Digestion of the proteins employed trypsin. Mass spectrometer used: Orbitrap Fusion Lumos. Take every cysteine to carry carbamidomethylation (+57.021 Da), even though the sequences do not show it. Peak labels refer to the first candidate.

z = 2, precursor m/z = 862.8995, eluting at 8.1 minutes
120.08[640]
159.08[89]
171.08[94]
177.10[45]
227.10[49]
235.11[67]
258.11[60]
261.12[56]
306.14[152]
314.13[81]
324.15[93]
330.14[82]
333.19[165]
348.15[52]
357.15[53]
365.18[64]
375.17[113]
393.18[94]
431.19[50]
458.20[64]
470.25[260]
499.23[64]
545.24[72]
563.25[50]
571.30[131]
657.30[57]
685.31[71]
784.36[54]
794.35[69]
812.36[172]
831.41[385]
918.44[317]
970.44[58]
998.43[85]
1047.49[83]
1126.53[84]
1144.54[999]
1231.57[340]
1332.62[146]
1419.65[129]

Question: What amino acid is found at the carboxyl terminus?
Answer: K (lysine).

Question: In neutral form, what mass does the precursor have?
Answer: Applying (m/z − 1.00728) × 2 yields 1723.784 Da.

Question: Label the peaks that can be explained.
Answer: imm. F 120.08, b2 159.08, int. PE 227.10, int. FS 235.11, int. PY 261.12, b3 306.14, int. SPE 314.13, int. HW 324.15, int. SPY-H2O 330.14, y2 333.19, int. SPY 348.15, a4 365.18, b4-H2O 375.17, b4 393.18, y3 470.25, int. PYTH 499.23, b6-H2O 563.25, y4 571.30, int. PYTHW 685.31, y6 831.41, y7 918.44, y8 1047.49, y9-H2O 1126.53, y9 1144.54, y10 1231.57, y11 1332.62, y12 1419.65

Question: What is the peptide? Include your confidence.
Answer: TGFSTSPESPYTHWK
Posterior probability: 99%

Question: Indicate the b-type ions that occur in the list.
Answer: b2, b3 and b4.

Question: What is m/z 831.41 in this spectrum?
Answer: Ion y6 is the peak at m/z 831.41: the last 6 residues (PYTHWK), charge 1+.